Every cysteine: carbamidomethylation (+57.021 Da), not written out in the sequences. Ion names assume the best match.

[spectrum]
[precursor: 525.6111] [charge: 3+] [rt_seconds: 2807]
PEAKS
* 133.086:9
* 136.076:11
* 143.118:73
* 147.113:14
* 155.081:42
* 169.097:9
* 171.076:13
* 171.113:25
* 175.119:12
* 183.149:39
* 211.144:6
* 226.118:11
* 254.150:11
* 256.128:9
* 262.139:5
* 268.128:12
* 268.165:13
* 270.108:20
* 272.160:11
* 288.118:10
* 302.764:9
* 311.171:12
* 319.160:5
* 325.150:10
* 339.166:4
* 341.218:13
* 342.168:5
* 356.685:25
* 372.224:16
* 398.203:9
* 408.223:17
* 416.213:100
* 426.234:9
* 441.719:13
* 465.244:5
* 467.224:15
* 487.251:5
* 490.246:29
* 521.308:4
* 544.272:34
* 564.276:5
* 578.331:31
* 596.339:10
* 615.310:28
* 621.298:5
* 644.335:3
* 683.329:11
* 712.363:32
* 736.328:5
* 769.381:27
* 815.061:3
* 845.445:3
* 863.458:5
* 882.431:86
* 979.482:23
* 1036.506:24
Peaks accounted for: 147.113: y(1); 262.139: y(2); 319.160: y(3); 416.213: y(4); 487.251: y(5); 544.272: y(6); 615.310: y(7); 712.363: y(8); 356.685: y(8)^2; 769.381: y(9); 882.431: y(10); 441.719: y(10)^2; 979.482: y(11); 490.246: y(11)^2; 1036.506: y(12); 171.113: b(2); 272.160: b(3); 426.234: b(5); 596.339: b(7); 863.458: b(10); 398.203: y(4)-H2O; 254.150: b(3)-H2O; 311.171: b(4)-H2O; 408.223: b(5)-H2O; 521.308: b(6)-H2O; 578.331: b(7)-H2O; 845.445: b(10)-H2O; 143.118: a(2); 155.081: int(GP); 169.097: int(PA); 171.076: int(P[Oxidation]G); 183.149: int(PI-CO); 211.144: int(PI); 226.118: int(GPA); 256.128: int(TGP); 268.128: int(GPP[Oxidation]); 268.165: int(GPI); 270.108: int(PGD); 325.150: int(GPP[Oxidation]G); 339.166: int(P[Oxidation]GPA); 467.224: int(P[Oxidation]GPAGA)
Leading candidate: GLTGPIGPP[Oxidation]GPAGAPGDK (fairly high, 90%)
Modified residues: oxidation on P9 | Calculated monoisotopic mass: 1573.8100 Da | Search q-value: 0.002 | Species: Homo sapiens | Measured neutral mass: 1573.811 Da | Order not fixed by the main ion series: G1-L2, G4-P5

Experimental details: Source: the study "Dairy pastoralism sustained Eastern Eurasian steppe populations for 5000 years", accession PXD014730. Derived from Homo sapiens. Ancient dental calculus from individuals at archaeological sites in the Eastern Eurasian steppe was analysed by shotgun proteomics to detect dietary milk proteins. The aim was to date the onset of ruminant and horse dairying across about 5000 years. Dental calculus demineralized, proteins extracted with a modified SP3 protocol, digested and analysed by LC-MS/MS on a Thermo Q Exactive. Sample details: material: dental calculus; extract: demineralized, SP3 protein extraction. Proteins were digested with trypsin. The instrument was Q Exactive.